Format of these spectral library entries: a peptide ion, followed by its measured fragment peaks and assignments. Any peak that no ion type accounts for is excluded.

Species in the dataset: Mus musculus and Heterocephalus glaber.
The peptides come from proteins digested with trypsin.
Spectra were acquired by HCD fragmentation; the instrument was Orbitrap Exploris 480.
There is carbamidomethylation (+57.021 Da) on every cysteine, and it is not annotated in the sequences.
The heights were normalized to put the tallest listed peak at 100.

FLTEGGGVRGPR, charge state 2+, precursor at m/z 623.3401
112.0871	8	imm R-NH3
120.0810	59	imm F
175.1198	15	y1
233.1653	100	a2
261.1604	35	b2
272.1724	8	y2
329.1937	26	y3
344.1979	13	b3-H2O
362.2096	12	b3
378.2173	77	y8++
442.7381	13	y9++
493.2629	73	y10++
549.8065	39	y11++
614.3323	47	precursor-H2O++
681.3740	11	y7-NH3
738.4041	59	y8-NH3
755.4289	28	y8
867.4448	44	y9-NH3
884.4795	14	y9
917.4867	17	b9
968.4891	89	y10-NH3
985.5293	47	y10
1081.5751	11	y11-NH3
Confidence: 0.99

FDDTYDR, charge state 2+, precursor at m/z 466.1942
120.0809	100	imm F
136.0759	2	imm Y
158.0924	1	y1-NH3
175.1193	17	y1
235.1081	15	a2
263.1030	8	b2
273.1187	3	y2-NH3
290.1465	3	y2
314.0984	1	DDT-H2O internal
332.1105	2	DDT internal
378.1299	2	b3
436.1838	4	y3-NH3
453.2092	11	y3
536.2454	1	y4-H2O
554.2574	30	y4
651.2723	5	y5-H2O
652.2628	3	y5-NH3
669.2845	46	y5
766.2983	7	y6-H2O
784.3118	51	y6
Confidence: 0.99

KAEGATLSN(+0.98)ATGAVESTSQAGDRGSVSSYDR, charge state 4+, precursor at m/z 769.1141
159.0767	3	TG internal
175.1195	12	y1
201.1241	2	LS internal
229.1190	5	VE internal
230.1139	4	GAT internal
329.1832	3	b3
437.2192	4	b9++
457.2431	6	b5
472.7386	3	b10++
513.7504	8	y9++
514.2543	16	b11-H2O++
523.2661	5	b11++
542.7687	22	b12-H2O++
551.7726	8	b12++
558.2870	7	b6
571.2705	3	y10++
578.2860	8	b13-H2O++
587.2925	8	b13++
599.7753	6	y11++
627.2774	4	y5
635.2980	10	y12++
671.3745	8	b7
699.3236	9	y13++
742.8394	24	y14++
758.4062	4	b8
784.3594	3	y15-H2O++
793.3647	25	y15++
827.8658	3	y16-H2O++
836.8807	69	y16++
870.3918	3	y8
873.4321	19	b9
892.4037	14	y17-H2O++
901.4038	100	y17++
926.4603	2	b10-H2O
944.4679	12	b10
950.9361	40	y18++
986.4529	14	y19++
1005.9608	3	y20-H2O++
1014.9662	33	y20++
1045.5151	5	b11
1065.4963	9	y21++
1102.5289	9	b12
1155.5602	4	b13-H2O
1173.5751	24	b13
1181.5154	3	y11-NH3
1272.6299	3	b14
Confidence: 0.99

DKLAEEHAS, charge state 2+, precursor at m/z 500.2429
110.0713	67	imm H
177.0872	7	y2
226.1191	80	b2-H2O
227.1026	12	b2-NH3
244.1290	50	b2
267.1090	15	EH internal
296.1331	7	y3-H2O
314.1458	48	y3
329.2148	10	a3
338.1459	12	EHA internal
339.2023	36	b3-H2O
357.2137	37	b3
378.1409	6	EEH-H2O internal
396.1516	12	EEH internal
403.1958	10	b7-H2O++
403.6884	7	b7-NH3++
412.1982	30	b7++
442.7276	14	y8++
443.1942	21	y4
447.7201	17	b8++
467.1873	42	AEEH internal
491.7303	8	precursor-NH3++
572.2397	19	y5
625.2574	15	y6-H2O
643.2675	100	y6
686.3395	26	b6
738.3473	9	y7-H2O
756.3536	93	y7
823.3973	10	b7
Confidence: 0.99